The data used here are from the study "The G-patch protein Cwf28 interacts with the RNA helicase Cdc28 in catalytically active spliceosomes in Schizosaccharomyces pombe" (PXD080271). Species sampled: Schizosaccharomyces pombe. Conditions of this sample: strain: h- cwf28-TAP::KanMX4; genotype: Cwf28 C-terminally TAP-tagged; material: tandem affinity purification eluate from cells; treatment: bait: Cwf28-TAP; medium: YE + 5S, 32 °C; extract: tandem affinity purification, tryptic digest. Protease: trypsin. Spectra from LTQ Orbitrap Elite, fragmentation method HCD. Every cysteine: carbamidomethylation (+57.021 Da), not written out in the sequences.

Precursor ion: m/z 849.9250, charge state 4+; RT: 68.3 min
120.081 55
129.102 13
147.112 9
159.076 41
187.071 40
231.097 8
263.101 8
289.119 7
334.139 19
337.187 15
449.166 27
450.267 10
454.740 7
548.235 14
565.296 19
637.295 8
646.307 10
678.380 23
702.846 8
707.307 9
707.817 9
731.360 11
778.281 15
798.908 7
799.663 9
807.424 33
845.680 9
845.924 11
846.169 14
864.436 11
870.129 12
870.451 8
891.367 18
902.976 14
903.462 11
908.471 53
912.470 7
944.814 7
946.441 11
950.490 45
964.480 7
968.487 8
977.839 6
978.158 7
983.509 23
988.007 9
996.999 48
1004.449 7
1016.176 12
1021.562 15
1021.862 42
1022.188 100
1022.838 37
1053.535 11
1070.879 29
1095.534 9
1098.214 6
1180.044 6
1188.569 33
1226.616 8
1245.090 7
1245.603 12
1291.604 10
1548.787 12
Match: DAFDVNQRPTFLGMGAKPVDSELTELDIW[+3.9949]K (confidence 90%)
Modifications: oxidation to kynurenine on W29 | Elemental formula: C151H234N38O49S | Backbone bonds with an ion: 19 of 29 | Organism: Schizosaccharomyces pombe | Residues the ladder does not order: D1-A2, Q7-R8, P9-F11, G15-K17, P18-E22
Identified fragments: Imm-F = 120.081; y1-H2O = 129.102; y1 = 147.112; a2 = 159.076; b2 = 187.071; int TE = 231.097; int FD = 263.101; b3 = 334.139; y2 = 337.187; b4 = 449.166; y3 = 450.267; y7++ = 454.740; b5 = 548.235; y4 = 565.296; b11-H2O++ = 637.295; b11++ = 646.307; y5 = 678.380; b12++ = 702.846; b13++ = 731.360; y6 = 807.424; y16++ = 902.976; y7 = 908.471; y24+++ = 912.470; b8 = 946.441; y25+++ = 950.490; b18-H2O++ = 964.480; y17++ = 968.487; y26+++ = 983.509; y18-H2O++ = 988.007; y18++ = 996.999; y8 = 1021.562; y27+++ = 1021.862; y27+++ M+1 = 1022.188; y19++ = 1053.535; y28+++ = 1070.879; b22-NH3++ = 1180.044; b22++ = 1188.569; b11 = 1291.604; y13 = 1548.787